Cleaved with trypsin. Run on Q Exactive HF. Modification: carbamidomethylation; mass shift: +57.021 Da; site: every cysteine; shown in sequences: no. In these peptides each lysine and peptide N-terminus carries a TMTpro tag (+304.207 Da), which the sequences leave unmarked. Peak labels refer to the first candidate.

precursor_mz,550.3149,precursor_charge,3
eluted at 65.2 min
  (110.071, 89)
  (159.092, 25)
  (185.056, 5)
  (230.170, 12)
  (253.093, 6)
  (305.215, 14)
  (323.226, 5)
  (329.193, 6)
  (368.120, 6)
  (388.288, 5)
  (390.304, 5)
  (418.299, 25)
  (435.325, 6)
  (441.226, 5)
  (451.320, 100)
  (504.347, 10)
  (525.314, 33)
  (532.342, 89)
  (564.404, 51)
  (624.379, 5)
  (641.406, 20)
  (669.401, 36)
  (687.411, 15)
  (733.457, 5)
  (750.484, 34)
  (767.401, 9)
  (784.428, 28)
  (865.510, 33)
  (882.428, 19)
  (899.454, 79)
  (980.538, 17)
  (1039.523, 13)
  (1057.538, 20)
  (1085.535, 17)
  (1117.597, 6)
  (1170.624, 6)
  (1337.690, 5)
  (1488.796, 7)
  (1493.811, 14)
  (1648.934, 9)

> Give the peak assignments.
451.320: y1 +K, 564.404: y2 +I, 750.484: y3 +W, 865.510: y4 +D, 980.538: y5 +N(deam), 1117.597: y6 +H, 418.299: b1 +L, 532.342: b2 +N, 669.401: b3 +H, 784.428: b4 +N(deam), 899.454: b5 +D, 1085.535: b6 +W, 733.457: y3-NH3, 767.401: b4-NH3, 882.428: b5-NH3, 441.226: b5-H2O^2+, 390.304: a1, 504.347: a2, 641.406: a3, 1057.538: a6, 1648.934: parent, 253.093: HN(deam) internal, 368.120: HN(deam)D internal, 110.071: imm(H), 159.092: imm(W), 305.215: intact tag

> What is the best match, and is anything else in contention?
* LNHN(deam)DWIK, 0.99